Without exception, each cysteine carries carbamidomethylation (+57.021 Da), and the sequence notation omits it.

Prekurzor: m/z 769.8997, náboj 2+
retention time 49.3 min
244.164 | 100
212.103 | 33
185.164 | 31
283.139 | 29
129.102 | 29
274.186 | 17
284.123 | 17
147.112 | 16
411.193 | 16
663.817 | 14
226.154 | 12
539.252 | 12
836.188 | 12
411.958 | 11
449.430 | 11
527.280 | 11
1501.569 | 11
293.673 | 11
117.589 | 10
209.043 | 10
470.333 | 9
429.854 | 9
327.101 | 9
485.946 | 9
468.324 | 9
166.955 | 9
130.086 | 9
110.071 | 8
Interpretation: VLPNAQQFNPADPK - 90%
PTMs: none; Monoisotopic mass: 1537.7889 Da; Backbone bonds with an ion: 4 of 13; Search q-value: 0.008; Neutral mass: 1537.785 Da
Fragment annotation:
- y1-H2O, 129.102
- y1-NH3, 130.086
- y1, 147.112
- a2, 185.164
- y2-H2O, 226.154
- y2, 244.164
- int(PNA), 283.139
- int(PAD), 284.123
- y5, 527.280
- y12 2+, 663.817

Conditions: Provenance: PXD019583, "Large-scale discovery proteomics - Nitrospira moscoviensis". Species sampled: Nitrospira moscoviensis. Recorded for this sample: run type: fraction series; strain: M-1; genome: NZ_CP011801.1; material: cells; medium: NOB mineral salts medium with nitrite; setting: membrane bioreactor, steady state; extract: soluble protein fraction, high pH reversed-phase fractionated; fraction: high pH fraction 5. Proteolytic enzyme: trypsin. Acquisition was done on Q Exactive.